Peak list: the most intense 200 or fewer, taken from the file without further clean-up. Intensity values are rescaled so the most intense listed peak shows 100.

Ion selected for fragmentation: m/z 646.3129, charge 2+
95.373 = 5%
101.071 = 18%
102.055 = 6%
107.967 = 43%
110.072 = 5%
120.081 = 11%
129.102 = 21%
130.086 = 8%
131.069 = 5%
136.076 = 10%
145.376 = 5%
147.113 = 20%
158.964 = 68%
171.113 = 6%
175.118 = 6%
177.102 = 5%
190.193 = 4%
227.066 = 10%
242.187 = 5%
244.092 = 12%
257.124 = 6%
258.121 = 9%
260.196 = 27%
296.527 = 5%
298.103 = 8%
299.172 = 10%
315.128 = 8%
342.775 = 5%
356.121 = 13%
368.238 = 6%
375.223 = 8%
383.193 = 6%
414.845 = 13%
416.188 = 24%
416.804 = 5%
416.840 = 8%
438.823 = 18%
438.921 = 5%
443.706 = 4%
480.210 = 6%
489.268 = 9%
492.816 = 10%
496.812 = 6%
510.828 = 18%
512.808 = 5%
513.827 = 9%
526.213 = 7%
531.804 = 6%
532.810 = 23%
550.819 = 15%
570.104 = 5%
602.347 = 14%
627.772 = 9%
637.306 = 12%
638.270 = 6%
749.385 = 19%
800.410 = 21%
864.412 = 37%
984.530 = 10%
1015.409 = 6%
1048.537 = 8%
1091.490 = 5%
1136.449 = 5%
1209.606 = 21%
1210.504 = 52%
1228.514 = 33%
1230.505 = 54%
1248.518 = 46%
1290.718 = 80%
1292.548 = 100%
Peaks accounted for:
- 147.113: y1
- 260.196: y2
- 375.223: y3
- 489.268: y4
- 602.347: y5
- 749.385: y6
- 864.412: y7
- 1048.537: y9
- 244.092: b2
- 315.128: b3
- 129.102: y1-H2O
- 130.086: y1-NH3
- 242.187: y2-H2O
- 800.410: y7-CH4SO
- 984.530: y9-CH4SO
- 227.066: b2-NH3
- 298.103: b3-NH3
- 526.213: b5-NH3
- 1015.409: b9-NH3
- 101.071: a1
- 637.306: precursor-H2O^2+
Likeliest peptide: QDALDM(+15.99)INDLK 99%
Formula: C53H90N14O21S
Monoisotopic mass: 1290.6126 Da
Error: -1.0 ppm
Matched intensity: 26%
Backbone bonds with an ion: 9 of 10
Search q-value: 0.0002
Protein match: CoA-binding protein (NVIE_003120, A0A060HMT2)
Position in protein: 160-170
Protein's organism: Nitrososphaera viennensis
Observed mass: 1290.611 Da

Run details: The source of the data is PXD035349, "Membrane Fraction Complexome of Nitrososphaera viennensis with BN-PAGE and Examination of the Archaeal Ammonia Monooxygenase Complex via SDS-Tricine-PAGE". Taxonomy: Nitrososphaera viennensis EN76. The study characterises the membrane protein complexes of the ammonia-oxidizing archaeon Nitrososphaera viennensis to determine the subunit composition of the ammonia monooxygenase (AMO) complex. Membrane proteins from bioreactor-grown cells were separated by blue native PAGE, and gel bands were analysed by proteomics. The main AMO band was further resolved by SDS-Tricine-PAGE, and an AmoC band was digested with trypsin, chymotrypsin or GluC to distinguish AmoC homologs. The sample: strain: EN76; material: membrane fraction; medium: freshwater medium with ammonium chloride and pyruvate; setting: continuous bioreactor culture; extract: n-dodecyl-beta-D-maltoside solubilised membrane proteins, gel bands. Protein digestion was performed with trypsin. Data were collected on Q Exactive HF. Fragment peaks have been charge-reduced to 1+ wherever their charge could be determined.